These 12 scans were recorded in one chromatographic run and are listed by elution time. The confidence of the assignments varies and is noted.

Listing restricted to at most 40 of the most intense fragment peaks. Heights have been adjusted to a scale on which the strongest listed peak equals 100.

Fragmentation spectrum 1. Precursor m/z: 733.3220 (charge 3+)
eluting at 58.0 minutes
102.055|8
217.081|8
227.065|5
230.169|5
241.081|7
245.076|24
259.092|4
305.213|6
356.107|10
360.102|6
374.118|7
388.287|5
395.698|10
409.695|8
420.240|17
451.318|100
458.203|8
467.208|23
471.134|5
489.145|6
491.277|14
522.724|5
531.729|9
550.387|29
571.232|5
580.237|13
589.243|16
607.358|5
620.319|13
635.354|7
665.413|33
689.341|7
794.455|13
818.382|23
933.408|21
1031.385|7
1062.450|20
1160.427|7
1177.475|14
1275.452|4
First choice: [TMTpro]-DAES[Phospho]EDEDEEDVK[TMTpro]
Match confidence: confident
Mass error: -0.1 ppm | Bond coverage: 10 of 12
Peak identities: {"E immonium": 102.055, "int. ED-CO": 217.081, "int. ED-H2O": 227.065, "int. EE-H2O": 241.081, "int. ED": 245.076, "int. EE": 259.092, "whole tag": 305.213, "int. EDE-H2O": 356.107, "int. DED": 360.102, "int. EDE": 374.118, "b1": 420.240, "y1": 451.318, "int. EDED": 489.145, "b2": 491.277, "y2": 550.387, "b3": 620.319, "y3": 665.413, "b4-H3PO4": 689.341, "y4": 794.455, "b5-H3PO4": 818.382, "b6-H3PO4": 933.408, "b6": 1031.385, "b7-H3PO4": 1062.450, "b7": 1160.427, "b8-H3PO4": 1177.475, "b8": 1275.452}

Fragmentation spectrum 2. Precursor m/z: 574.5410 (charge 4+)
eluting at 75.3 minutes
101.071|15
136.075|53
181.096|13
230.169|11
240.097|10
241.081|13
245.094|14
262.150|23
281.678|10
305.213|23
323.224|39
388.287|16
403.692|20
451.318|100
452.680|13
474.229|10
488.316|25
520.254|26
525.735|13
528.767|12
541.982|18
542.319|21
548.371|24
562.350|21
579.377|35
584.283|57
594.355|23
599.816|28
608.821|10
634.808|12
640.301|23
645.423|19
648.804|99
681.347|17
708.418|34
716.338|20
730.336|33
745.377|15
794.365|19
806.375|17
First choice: [TMTpro]-RS[Phospho]WGPAQEYQEQK[TMTpro]
Match confidence: leaning
Peak identities: {"Q immonium": 101.071, "Y immonium": 136.075, "y2-NH3 2+": 281.678, "whole tag": 305.213, "y1": 451.318, "b6 2+": 520.254, "y2-NH3": 562.350, "y2": 579.377, "b7 2+": 584.283, "b8-H3PO4 2+": 599.816, "b8 2+": 648.804, "b9-H3PO4 2+": 681.347, "y3": 708.418, "b9 2+": 730.336, "b10-H3PO4 2+": 745.377, "b10 2+": 794.365}

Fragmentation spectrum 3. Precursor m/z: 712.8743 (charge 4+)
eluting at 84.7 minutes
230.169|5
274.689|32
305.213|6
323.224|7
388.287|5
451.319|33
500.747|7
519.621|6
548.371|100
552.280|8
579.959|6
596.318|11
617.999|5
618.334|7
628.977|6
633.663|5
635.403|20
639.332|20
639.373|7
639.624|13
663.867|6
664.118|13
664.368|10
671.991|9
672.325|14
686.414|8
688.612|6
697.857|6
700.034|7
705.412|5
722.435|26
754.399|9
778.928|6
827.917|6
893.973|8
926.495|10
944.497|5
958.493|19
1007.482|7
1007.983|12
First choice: [TMTpro]-SRS[Phospho]ERPPTVLM[Oxidation]TEELSSPK[TMTpro]
Match confidence: tentative
Close rivals: [TMTpro]-S[Phospho]RSERPPTVLM[Oxidation]TEELSSPK[TMTpro] (doubtful); [TMTpro]-SRSERPPT[Phospho]VLM[Oxidation]TEELSSPK[TMTpro] (doubtful)
Positional isomers that this scan does not fully resolve.
Peak identities (best match): {"y2 2+": 274.689, "whole tag": 305.213, "y1": 451.319, "b5 2+": 500.747, "y2": 548.371, "b11 3+": 552.280, "b13 3+": 628.977, "y3": 635.403, "b14 3+": 671.991, "b14 3+ 13C": 672.325, "b9 2+": 697.857, "y4-NH3": 705.412, "y4": 722.435, "b10 2+": 754.399, "b11-H3PO4 2+": 778.928, "b11 2+": 827.917, "b13-H3PO4 2+": 893.973, "b14-H3PO4 2+": 958.493, "b14 2+": 1007.482, "b14 2+ 13C": 1007.983}

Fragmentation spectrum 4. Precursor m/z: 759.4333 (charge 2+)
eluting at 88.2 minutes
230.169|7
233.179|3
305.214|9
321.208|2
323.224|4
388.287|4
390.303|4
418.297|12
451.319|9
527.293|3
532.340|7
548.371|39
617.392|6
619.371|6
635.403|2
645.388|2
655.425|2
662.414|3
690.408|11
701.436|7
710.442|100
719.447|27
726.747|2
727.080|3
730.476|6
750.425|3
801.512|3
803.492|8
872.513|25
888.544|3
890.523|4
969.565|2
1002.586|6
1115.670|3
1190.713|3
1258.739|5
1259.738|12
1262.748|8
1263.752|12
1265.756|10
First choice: [TMTpro]-LNSALS[Phospho]PK[TMTpro]
Match confidence: confident
Mass error: +0.6 ppm | Bond coverage: 7 of 7
Peak identities: {"whole tag": 305.214, "a1": 390.303, "b1": 418.297, "y1": 451.319, "b2": 532.340, "y2": 548.371, "y3-H3PO4": 617.392, "b3": 619.371, "a4": 662.414, "b4": 690.408, "precursor-H3PO4 2+": 710.442, "y4-H3PO4": 730.476, "precursor-H2O 2+": 750.425, "y5-H3PO4": 801.512, "b5": 803.492, "b6-H3PO4": 872.513, "y6-H3PO4": 888.544, "b7-H3PO4": 969.565, "y7-H3PO4": 1002.586}

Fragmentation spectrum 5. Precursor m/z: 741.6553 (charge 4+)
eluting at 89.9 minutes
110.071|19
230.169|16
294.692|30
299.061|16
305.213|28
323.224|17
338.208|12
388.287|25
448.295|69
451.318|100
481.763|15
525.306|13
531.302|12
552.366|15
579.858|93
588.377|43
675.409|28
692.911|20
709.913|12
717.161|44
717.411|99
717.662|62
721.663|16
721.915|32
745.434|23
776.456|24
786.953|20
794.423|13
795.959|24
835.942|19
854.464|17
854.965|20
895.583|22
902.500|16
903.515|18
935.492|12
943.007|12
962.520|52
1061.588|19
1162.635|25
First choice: [TMTpro]-GTK[TMTpro]PPS[Phospho]PYATITVGETSHK[TMTpro]
Match confidence: confident
Mass error: -2.2 ppm | Bond coverage: 10 of 18
Peak identities: {"H immonium": 110.071, "y2 2+": 294.692, "whole tag": 305.213, "y3 2+": 338.208, "b3 2+": 448.295, "y1": 451.318, "y6 2+": 481.763, "y7 2+": 531.302, "b6-H3PO4 2+": 579.858, "y2": 588.377, "y3": 675.409, "b8-H3PO4 2+": 709.913, "precursor-H3PO4 4+": 717.161, "precursor-H3PO4 4+ 13C": 717.411, "precursor-H3PO4 4+ 13C2": 717.662, "b9-H3PO4 2+": 745.434, "y4": 776.456, "b9 2+": 794.423, "b10-H3PO4 2+": 795.959, "b10-H2O 2+": 835.942, "y13 2+": 854.464, "y13 2+ 13C": 854.965, "b3": 895.583, "b12-H2O 2+": 943.007, "y6": 962.520, "y7": 1061.588, "y8": 1162.635}

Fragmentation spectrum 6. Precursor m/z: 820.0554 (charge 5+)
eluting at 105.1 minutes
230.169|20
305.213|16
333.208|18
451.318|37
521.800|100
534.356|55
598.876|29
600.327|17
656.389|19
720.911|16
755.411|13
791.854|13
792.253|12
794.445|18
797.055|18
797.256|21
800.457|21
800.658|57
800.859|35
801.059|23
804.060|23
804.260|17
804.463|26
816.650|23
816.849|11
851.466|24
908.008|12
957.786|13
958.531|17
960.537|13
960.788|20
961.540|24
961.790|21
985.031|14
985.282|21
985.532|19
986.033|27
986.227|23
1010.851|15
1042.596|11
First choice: [TMTpro]-VTRPNTS[Phospho]PEK[TMTpro]PVSVTINFEDEPSK[TMTpro]K[TMTpro]
Match confidence: leaning
Close rivals: [TMTpro]-VTRPNT[Phospho]SPEK[TMTpro]PVSVTINFEDEPSK[TMTpro]K[TMTpro] (doubtful)
Positional isomers that this scan does not fully resolve.
Peak identities (best match): {"whole tag": 305.213, "y1": 451.318, "b7-H3PO4 2+": 521.800, "y4 2+": 534.356, "y5 2+": 598.876, "b10 3+": 600.327, "y6 2+": 656.389, "y7 2+": 720.911, "y8 2+": 794.445, "precursor-H3PO4 5+": 800.457, "precursor-H3PO4 5+ 13C": 800.658, "precursor-H3PO4 5+ 13C2": 800.859, "precursor-H3PO4 5+ 13C3": 801.059, "precursor-NH3 5+": 816.650, "precursor-NH3 5+ 13C": 816.849, "y9 2+": 851.466, "y10 2+": 908.008, "y11 2+": 958.531, "y18 3+": 986.227, "b7-H3PO4": 1042.596}

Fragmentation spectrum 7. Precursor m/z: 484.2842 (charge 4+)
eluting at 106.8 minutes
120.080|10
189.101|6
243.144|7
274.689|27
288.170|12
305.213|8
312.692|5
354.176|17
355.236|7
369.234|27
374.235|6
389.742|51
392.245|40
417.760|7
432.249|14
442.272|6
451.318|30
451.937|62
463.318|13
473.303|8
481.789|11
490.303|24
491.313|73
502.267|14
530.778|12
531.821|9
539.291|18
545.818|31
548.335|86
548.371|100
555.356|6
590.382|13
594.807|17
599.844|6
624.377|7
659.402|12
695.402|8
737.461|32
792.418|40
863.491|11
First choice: [TMTpro]-HLS[Phospho]LPAGQVVPK[TMTpro]
Match confidence: confident
Mass error: +1.5 ppm | Bond coverage: 7 of 11
Peak identities: {"y2 2+": 274.689, "whole tag": 305.213, "b3-H3PO4 2+": 312.692, "int. PAGQ": 354.176, "b4-H3PO4 2+": 369.234, "b5-H3PO4 2+": 417.760, "b1": 442.272, "y1": 451.318, "b7-H3PO4 2+": 481.789, "b6 2+": 502.267, "b7 2+": 530.778, "b8-H3PO4 2+": 545.818, "y2": 548.371, "b2": 555.356, "b8 2+": 594.807, "b3-H3PO4": 624.377, "b4-H3PO4": 737.461}

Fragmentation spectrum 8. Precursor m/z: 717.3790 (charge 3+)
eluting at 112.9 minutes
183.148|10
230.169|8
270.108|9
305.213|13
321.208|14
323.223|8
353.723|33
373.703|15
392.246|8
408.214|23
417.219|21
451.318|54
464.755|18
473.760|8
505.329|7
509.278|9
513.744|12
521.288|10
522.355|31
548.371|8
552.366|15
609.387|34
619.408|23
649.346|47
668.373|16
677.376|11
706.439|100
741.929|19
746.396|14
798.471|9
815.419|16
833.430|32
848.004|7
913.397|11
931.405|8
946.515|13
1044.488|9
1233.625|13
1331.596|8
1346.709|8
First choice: [TMTpro]-SLGDS[Phospho]SLATDLPSAK[TMTpro]
Match confidence: fairly confident
Mass error: -0.6 ppm | Bond coverage: 10 of 14
Peak identities: {"whole tag": 305.213, "y4 2+": 353.723, "b1": 392.246, "y1": 451.318, "b2": 505.329, "y2": 522.355, "y3": 609.387, "b4": 677.376, "y4": 706.439, "b5-H3PO4": 746.396, "b6-H3PO4": 833.430, "b6-H2O": 913.397, "b6": 931.405, "b7-H3PO4": 946.515, "b7": 1044.488, "b10-H3PO4": 1233.625, "b10": 1331.596, "b11-H3PO4": 1346.709}

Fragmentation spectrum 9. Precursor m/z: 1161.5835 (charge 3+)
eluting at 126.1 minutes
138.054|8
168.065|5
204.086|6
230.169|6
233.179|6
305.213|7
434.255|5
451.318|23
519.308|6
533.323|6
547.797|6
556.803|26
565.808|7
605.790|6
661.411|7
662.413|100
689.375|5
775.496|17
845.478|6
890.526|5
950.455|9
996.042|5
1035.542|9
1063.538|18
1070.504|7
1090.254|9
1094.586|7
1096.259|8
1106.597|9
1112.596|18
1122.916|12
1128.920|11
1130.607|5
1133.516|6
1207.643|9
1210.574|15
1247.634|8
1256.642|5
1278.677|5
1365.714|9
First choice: [TMTpro]-EVSS[Phospho]RPSTPGLSVVS[Phospho]GISATSEDIPNK[TMTpro]
Match confidence: doubtful
Close rivals: [TMTpro]-EVSS[Phospho]RPSTPGLS[Phospho]VVSGISATSEDIPNK[TMTpro] (doubtful); [TMTpro]-EVS[Phospho]SRPSTPGLSVVS[Phospho]GISATSEDIPNK[TMTpro] (doubtful); [TMTpro]-EVS[Phospho]SRPSTPGLS[Phospho]VVSGISATSEDIPNK[TMTpro] (doubtful)
Positional isomers that this scan does not fully resolve.
Peak identities (best match): {"whole tag": 305.213, "b1": 434.255, "y1": 451.318, "b2": 533.323, "b8-H3PO4 2+": 565.808, "b8-H2O 2+": 605.790, "y3": 662.413, "b4-H3PO4": 689.375, "y4": 775.496, "b5-H3PO4": 845.478, "y5": 890.526, "y7": 1106.597, "precursor-H3PO4 3+": 1128.920, "b8-H3PO4": 1130.607, "y8": 1207.643, "b8-H2O": 1210.574, "y9": 1278.677, "y10": 1365.714}

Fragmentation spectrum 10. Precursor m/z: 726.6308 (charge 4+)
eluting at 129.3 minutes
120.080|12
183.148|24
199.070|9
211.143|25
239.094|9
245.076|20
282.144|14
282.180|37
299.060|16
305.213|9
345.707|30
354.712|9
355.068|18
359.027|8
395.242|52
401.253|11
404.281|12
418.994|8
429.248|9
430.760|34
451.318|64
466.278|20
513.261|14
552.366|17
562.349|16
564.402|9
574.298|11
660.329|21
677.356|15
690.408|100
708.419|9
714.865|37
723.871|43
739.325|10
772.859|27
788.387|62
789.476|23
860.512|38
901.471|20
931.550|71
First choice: [TMTpro]-VSAQVAAPLAFPPSPASSDSS[Phospho]TK[TMTpro]
Match confidence: tentative
Close rivals: [TMTpro]-VSAQVAAPLAFPPSPASSDS[Phospho]STK[TMTpro] (tentative)
Positional isomers that this scan does not fully resolve.
Peak identities (best match): {"F immonium": 120.080, "int. PL-CO": 183.148, "int. PL": 211.143, "int. PPS": 282.144, "int. APL": 282.180, "whole tag": 305.213, "y4-H3PO4 2+": 354.712, "b1": 404.281, "int. PLAF": 429.248, "y1": 451.318, "y2": 552.366, "b3": 562.349, "b4": 690.408, "y4-H3PO4": 708.419, "y12-H3PO4 2+": 723.871, "y12 2+": 772.859, "y4-H2O": 788.387, "b5": 789.476, "b6": 860.512, "b7": 931.550}

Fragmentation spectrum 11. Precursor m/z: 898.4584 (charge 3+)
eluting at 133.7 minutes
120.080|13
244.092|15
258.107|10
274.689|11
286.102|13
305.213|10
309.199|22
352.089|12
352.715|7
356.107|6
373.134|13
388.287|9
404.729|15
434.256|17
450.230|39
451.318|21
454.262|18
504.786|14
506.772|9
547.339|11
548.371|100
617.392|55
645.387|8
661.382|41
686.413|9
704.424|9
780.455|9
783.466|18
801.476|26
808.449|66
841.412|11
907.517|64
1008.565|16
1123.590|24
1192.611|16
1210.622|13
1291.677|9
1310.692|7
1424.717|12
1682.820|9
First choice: [TMTpro]-ELNFVTDSVDQELPSS[Phospho]PK[TMTpro]
Match confidence: confident
Mass error: +1.5 ppm | Bond coverage: 13 of 17
Peak identities: {"F immonium": 120.080, "int. DQ": 244.092, "int. QE": 258.107, "y2 2+": 274.689, "whole tag": 305.213, "y3-H3PO4 2+": 309.199, "int. PSS[Phospho]": 352.089, "y4-H3PO4 2+": 352.715, "int. DQE": 373.134, "b1": 434.256, "y5 2+": 450.230, "y1": 451.318, "y6 2+": 506.772, "b2": 547.339, "y2": 548.371, "y3-H3PO4": 617.392, "b3": 661.382, "y4-H3PO4": 704.424, "a4": 780.455, "y5-H3PO4": 801.476, "b4": 808.449, "b5": 907.517, "b6": 1008.565, "b7": 1123.590, "b8-H2O": 1192.611, "b8": 1210.622, "b9-H2O": 1291.677, "b10": 1424.717}

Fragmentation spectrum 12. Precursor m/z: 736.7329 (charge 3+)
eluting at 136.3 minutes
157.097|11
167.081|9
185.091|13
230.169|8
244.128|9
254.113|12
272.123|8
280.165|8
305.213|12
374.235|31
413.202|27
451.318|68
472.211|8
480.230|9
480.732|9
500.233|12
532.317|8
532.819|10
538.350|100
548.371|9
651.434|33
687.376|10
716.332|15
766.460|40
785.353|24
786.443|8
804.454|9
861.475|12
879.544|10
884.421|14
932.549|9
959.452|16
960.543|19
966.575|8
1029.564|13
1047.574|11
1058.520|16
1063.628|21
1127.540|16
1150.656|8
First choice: [TMTpro]-S[Phospho]PFSVGVSPSLDLSK[TMTpro]
Match confidence: confident
Mass error: +1.5 ppm | Bond coverage: 11 of 14
Peak identities: {"int. VG": 157.097, "int. SP-H2O": 167.081, "int. SP": 185.091, "int. SVG": 244.128, "int. SPS-H2O": 254.113, "int. SPS": 272.123, "whole tag": 305.213, "int. PSLD": 413.202, "y1": 451.318, "b1": 472.211, "y7 2+": 532.317, "y7 2+ 13C": 532.819, "y2": 538.350, "y3": 651.434, "b3": 716.332, "y4": 766.460, "b4-H2O": 785.353, "b5-H3PO4": 804.454, "b6-H3PO4": 861.475, "y5": 879.544, "b5-H2O": 884.421, "b6": 959.452, "b7-H3PO4": 960.543, "y6": 966.575, "b8-H3PO4": 1047.574, "b7": 1058.520, "y7": 1063.628, "b8-H2O": 1127.540, "y8": 1150.656}

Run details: Recorded for this sample: fraction: 1. Cleavage enzyme: trypsin. Acquired with HCD fragmentation.